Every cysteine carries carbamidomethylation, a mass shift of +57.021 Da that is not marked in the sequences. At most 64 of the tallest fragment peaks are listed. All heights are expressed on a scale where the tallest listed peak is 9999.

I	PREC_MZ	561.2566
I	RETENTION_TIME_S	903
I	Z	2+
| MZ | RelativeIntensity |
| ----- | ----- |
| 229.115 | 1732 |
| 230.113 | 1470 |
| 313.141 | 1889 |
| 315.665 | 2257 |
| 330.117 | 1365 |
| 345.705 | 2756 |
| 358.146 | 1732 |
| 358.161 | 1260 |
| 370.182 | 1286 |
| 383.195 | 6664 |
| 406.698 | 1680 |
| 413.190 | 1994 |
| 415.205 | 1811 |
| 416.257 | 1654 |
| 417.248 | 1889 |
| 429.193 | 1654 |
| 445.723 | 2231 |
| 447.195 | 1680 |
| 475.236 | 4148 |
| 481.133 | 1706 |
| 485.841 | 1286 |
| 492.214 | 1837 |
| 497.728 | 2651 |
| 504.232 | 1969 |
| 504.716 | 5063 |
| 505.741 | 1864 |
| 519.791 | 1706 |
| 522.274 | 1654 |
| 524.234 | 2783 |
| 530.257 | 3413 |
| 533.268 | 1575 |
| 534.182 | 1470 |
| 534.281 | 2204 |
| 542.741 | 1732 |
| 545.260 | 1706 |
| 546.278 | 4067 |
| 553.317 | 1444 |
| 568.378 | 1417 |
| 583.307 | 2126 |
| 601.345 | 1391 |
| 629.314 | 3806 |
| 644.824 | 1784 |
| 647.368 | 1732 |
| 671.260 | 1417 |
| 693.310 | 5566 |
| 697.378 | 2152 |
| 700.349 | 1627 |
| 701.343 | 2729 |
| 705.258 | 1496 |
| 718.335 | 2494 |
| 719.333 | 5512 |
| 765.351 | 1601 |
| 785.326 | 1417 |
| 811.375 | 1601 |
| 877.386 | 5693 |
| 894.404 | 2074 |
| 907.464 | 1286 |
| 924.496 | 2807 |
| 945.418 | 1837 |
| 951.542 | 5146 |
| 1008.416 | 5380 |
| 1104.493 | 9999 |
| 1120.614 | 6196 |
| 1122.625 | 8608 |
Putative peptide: IDEAM[Oxidation]AHYR
Match confidence: high, 99%
Could also be: none
PTMs: oxidation on M5
Formula: C47H72N14O16S
Theoretical neutral mass: 1120.4971 Da
Error: +1.3 ppm
Explained intensity: 21%
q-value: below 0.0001
Protein: Potassium binding protein Kbp (CCNA_02779, A0A0H3C9Z0)
Protein positions: 119-127
Species: Caulobacter vibrioides
Neutral mass: 1120.499 Da
Stretches of unproven order: H7-R9
Assigned peaks:
* 475.236 = y3
* 546.278 = y4
* 693.310 = y5
* 447.195 = y7^2+
* 1008.416 = y8
* 504.716 = y8^2+
* 229.115 = b2
* 358.161 = b3
* 429.193 = b4
* 629.314 = y5-CH4SO
* 700.349 = y6-CH4SO

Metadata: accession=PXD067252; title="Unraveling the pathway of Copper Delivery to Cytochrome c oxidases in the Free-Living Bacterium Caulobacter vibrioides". The sample analysed here came from Caulobacter vibrioides NA1000. Sample details: strain: NA1000; material: whole cells. Proteolytic enzyme: trypsin. Spectrometer: timsTOF Pro.